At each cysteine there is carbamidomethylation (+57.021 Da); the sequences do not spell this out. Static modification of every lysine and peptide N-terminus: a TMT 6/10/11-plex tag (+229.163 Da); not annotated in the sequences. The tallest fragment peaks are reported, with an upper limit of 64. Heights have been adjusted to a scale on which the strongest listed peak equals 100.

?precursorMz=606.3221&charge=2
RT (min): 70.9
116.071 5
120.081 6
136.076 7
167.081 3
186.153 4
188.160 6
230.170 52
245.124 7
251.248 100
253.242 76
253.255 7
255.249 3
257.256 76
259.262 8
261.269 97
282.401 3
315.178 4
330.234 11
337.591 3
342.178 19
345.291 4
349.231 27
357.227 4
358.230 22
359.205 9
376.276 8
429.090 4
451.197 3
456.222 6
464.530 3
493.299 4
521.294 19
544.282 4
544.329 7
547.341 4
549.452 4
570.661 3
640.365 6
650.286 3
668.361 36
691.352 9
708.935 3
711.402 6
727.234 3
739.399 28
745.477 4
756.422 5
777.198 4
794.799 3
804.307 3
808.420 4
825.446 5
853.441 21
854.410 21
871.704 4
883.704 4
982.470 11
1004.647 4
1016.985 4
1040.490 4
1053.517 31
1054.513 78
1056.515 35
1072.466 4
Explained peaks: 359.205: y3, 544.282: y5, 691.352: y6, 854.410: y7, 358.230: b1, 521.294: b2, 668.361: b3, 739.399: b4, 853.441: b5, 245.124: y2-NH3, 342.178: y3-NH3, 456.222: y4-NH3, 330.234: a1, 493.299: a2, 640.365: a3, 711.402: a4, 825.446: a5, 120.081: Imm-F, 136.076: Imm-Y, 230.170: whole tag
Sequences that fit:
  QYFANPSR	98%
Modifications: only the fixed ones
Chemical formula: C52[13C]4H83N14[15N]O15
Cleavages seen: 5 of 7
From protein: Novel STAND NTPase 3 domain-containing protein (MGAL_10B011578, A0A8B6DXU5)
Protein's organism: Mytilus galloprovincialis

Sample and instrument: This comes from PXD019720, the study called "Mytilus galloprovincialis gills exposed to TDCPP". The sample was taken from Mytilus galloprovincialis. Conditions of this sample: run type: fraction series; material: gills; mixed conditions: control, solvent control (acetone) and TDCPP 10 µg/L at 7 and 28 days; extract: high pH reversed-phase peptide fraction; fraction: fraction 5. Protease: trypsin. Instrument for these spectra: LTQ Orbitrap Elite.